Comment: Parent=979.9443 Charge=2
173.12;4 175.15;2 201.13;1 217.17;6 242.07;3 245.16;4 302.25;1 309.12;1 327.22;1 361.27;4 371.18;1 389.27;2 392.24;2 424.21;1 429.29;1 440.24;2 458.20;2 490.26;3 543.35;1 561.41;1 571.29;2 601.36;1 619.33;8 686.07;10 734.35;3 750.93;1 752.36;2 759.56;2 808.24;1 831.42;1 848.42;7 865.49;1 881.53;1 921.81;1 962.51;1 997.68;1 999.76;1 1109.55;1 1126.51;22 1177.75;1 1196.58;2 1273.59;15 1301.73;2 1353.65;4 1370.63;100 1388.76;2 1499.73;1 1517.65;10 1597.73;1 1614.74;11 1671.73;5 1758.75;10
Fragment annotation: 175.15 y1, 490.26 y3, 619.33 y4, 734.35 y5, 848.42 y6, 1126.51 y8, 1273.59 y9, 1370.63 y10, 686.07 y10^2, 1517.65 y11, 1614.74 y12, 1671.73 y13, 1758.75 y14, 201.13 b2, 1353.65 y10-NH3, 327.22 b4-H2O, 424.21 b5-H2O, 571.29 b6-H2O, 173.12 a2
Peptide call: SISGPFPFFMNDEWER (99%)
PTMs: none | Mass error: +3.7 ppm | Intensity explained: 79% | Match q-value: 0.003 | Precursor neutral mass: 1957.874 Da

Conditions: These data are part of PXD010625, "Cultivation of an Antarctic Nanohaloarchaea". Conditions of this sample: run type: fraction series; organism: Candidatus Nanohaloarchaeum antarcticus with Halorubrum lacusprofundi (enrichment co-culture); material: cells (whole cell protein extract); extract: SDS-PAGE gel slice, in-gel trypsin digest; fraction: gel slice below 52 kDa. Protein digestion was performed with trypsin. Instrument used: Orbitrap Fusion Lumos. MS2 resolution: low (0.5 m/z tolerance).